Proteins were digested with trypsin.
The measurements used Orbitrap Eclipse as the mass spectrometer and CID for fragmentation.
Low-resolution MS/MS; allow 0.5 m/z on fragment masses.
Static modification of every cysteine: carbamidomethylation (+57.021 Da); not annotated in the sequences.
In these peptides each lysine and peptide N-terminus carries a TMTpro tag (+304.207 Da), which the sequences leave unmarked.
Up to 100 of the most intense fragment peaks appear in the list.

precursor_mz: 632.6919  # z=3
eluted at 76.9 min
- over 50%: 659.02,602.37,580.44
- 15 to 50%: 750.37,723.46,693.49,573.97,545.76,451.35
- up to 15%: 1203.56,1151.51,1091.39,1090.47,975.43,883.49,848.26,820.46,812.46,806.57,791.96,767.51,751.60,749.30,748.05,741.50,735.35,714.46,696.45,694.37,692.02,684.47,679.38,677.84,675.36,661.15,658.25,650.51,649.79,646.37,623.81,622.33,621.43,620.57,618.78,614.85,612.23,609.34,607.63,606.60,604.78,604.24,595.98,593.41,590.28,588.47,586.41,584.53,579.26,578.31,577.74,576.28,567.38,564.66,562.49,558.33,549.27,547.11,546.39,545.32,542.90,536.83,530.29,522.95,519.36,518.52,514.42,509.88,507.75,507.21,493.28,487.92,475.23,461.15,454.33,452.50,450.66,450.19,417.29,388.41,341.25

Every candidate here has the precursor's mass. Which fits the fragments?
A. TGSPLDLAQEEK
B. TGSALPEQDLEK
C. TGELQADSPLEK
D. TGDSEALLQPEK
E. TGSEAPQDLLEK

Option E. Matching b and y ions: 3 for A, 5 for B, 5 for C, 5 for D and 12 for E.

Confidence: near certain, 99%
Assignments:
* 451.35 = y1
* 580.44 = y2
* 693.49 = y3
* 806.57 = y4
* 573.97 = y7++
* 679.38 = b4
* 750.37 = b5
* 975.43 = b7
* 1090.47 = b8
* 545.76 = b8++
* 1203.56 = b9
* 602.37 = b9++
* 659.02 = b10++
* 723.46 = b11++
* 452.50 = y1 isotope
* 694.37 = y3 isotope
* 1091.39 = b8 isotope